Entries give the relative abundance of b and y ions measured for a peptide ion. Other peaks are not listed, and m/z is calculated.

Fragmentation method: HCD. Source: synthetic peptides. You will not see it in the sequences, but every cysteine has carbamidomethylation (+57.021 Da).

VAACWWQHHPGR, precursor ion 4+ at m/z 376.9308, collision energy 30
165.100 <6.0> y3(2+);
171.113 <12.0> b2;
175.119 <19.0> y1;
232.140 <8.9> y2;
233.630 <7.9> y4(2+);
242.150 <2.3> b3;
302.159 <19.7> y5(2+);
329.193 <100.0> y3;
366.188 <5.1> y6(2+);
368.514 <1.1> y8(3+);
421.858 <11.8> y9(3+);
459.228 <30.0> y7(2+);
466.252 <52.7> y4;
552.268 <33.6> y8(2+);
603.311 <41.5> y5;
632.283 <20.7> y9(2+);
667.802 <6.8> y10(2+);
731.370 <23.8> y6;
917.449 <14.0> y7

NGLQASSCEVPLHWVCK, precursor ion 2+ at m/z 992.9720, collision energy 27
172.072 <7.2> b2;
285.156 <37.3> b3;
307.143 <11.2> y2;
406.212 <10.3> y3;
413.214 <8.9> b4;
484.251 <9.4> b5;
592.291 <26.6> y4;
729.350 <10.3> y5;
850.898 <20.6> y14(2+);
907.440 <10.8> y15(2+);
935.951 <7.6> y16(2+);
939.487 <100.0> y7;
1038.555 <9.6> y8;
1046.457 <10.9> b10;
1327.629 <8.0> y10;
1414.661 <21.9> y11;
1501.693 <43.9> y12;
1572.730 <18.2> y13

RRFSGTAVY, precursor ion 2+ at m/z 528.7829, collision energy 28
182.081 <23.4> y1;
281.150 <11.4> y2;
302.669 <1.9> b5(2+);
313.210 <3.2> b2;
353.193 <3.5> b6(2+);
388.712 <23.2> b7(2+);
438.246 <100.0> b8(2+);
776.416 <8.8> b7;
875.485 <7.1> b8